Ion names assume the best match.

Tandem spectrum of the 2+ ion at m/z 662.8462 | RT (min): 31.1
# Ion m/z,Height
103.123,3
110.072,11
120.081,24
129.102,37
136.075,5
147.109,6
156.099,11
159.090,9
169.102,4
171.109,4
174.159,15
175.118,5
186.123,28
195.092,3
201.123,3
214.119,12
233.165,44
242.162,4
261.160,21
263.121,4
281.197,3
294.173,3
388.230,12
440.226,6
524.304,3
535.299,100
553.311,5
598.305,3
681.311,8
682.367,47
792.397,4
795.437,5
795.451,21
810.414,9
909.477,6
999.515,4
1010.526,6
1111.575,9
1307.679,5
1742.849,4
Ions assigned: 440.23 y4 | 553.31 y5 +I | 810.41 y7 +EQ | 909.48 y8 +V | 1010.53 y9 +T | 1111.58 y10 +T | 214.12 b2 +NV | 792.40 y7-H2O | 186.12 a2 | 110.07 imm(H)
Call: NVTTVEQIVNAH
Probability correct: 95%
Calculated mass: 1323.6783 Da
Precursor error: -0.3 ppm
Intensity explained: 19%
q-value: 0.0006
Neutral mass: 1323.678 Da
Termini: one end was not made by the enzyme

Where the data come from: Enzymatic digestion was performed using trypsin.